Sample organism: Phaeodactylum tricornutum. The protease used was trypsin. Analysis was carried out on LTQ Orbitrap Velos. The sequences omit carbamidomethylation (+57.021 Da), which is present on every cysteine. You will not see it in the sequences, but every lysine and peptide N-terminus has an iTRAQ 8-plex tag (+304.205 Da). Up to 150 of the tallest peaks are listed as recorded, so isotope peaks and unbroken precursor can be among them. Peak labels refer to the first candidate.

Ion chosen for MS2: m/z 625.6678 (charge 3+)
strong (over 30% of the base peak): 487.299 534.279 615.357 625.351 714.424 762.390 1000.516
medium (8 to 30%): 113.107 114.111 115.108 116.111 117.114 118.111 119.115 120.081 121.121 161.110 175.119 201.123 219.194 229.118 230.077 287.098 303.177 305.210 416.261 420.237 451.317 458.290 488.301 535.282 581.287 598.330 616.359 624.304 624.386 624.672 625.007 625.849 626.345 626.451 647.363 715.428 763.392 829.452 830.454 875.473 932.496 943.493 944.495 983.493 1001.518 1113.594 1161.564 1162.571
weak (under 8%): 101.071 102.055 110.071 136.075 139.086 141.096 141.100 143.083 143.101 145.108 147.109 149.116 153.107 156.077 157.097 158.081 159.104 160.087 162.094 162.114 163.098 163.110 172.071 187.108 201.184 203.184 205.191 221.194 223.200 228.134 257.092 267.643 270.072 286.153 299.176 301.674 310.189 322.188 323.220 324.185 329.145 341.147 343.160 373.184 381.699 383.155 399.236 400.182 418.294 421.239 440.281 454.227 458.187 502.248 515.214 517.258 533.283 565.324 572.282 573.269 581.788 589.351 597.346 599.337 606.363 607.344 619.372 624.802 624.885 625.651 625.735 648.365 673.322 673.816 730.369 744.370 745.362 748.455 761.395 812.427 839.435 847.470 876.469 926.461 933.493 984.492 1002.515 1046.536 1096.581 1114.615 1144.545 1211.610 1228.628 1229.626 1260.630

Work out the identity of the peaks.
mz,ion
175.119,y1 +R
303.177,y2 +Q
416.261,y3 +L
487.299,y4 +A
615.357,y5 +Q
714.424,y6 +V
829.452,y7 +D
943.493,y8 +N
1000.516,y9 +G
1113.594,y10 +L
1228.628,y11 +D
420.237,b1 +N(deam)
534.279,b2 +N
647.363,b3 +I
762.390,b4 +D
875.473,b5 +L
932.496,b6 +G
1046.536,b7 +N
1161.564,b8 +D
1260.630,b9 +V
286.153,y2-NH3
399.236,y3-NH3
598.330,y5-NH3
812.427,y7-NH3
926.461,y8-NH3
983.493,y9-NH3
1096.581,y10-NH3
1211.610,y11-NH3
517.258,b2-NH3
744.370,b4-H2O
745.362,b4-NH3
1144.545,b8-NH3
619.372,a3
172.071,int(GN)
201.123,int(ID-CO)
228.134,int(NI)
229.118,int(ID)
230.077,int(ND)
287.098,int(GND)
329.145,int(NDV)
343.160,int(NID)
400.182,int(DLGN)
101.071,imm Q
305.210,tag ion
113.107,reporter
114.111,reporter
115.108,reporter
116.111,reporter
117.114,reporter
118.111,reporter
119.115,reporter
121.121,reporter
421.239,b1 M+1
488.301,y4 M+1
535.282,b2 M+1
599.337,y5-NH3 M+1
616.359,y5 M+1
648.365,b3 M+1
715.428,y6 M+1
763.392,b4 M+1
830.454,y7 M+1
876.469,b5 M+1
933.493,b6 M+1
944.495,y8 M+1
984.492,y9-NH3 M+1
1001.518,y9 M+1
1002.515,y9 M+2
1162.571,b8 M+1
1229.626,y11 M+1

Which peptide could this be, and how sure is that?
N(deam)NIDLGNDVQALQR, probability 90%; else NN(deam)IDLGNDVQALQR, probability 5%
The fragments leave the site open.

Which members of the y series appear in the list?
y1, y2, y3, y4, y5, y6, y7, y8, y9, y10 and y11.

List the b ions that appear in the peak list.
b1, b2, b3, b4, b5, b6, b7, b8 and b9.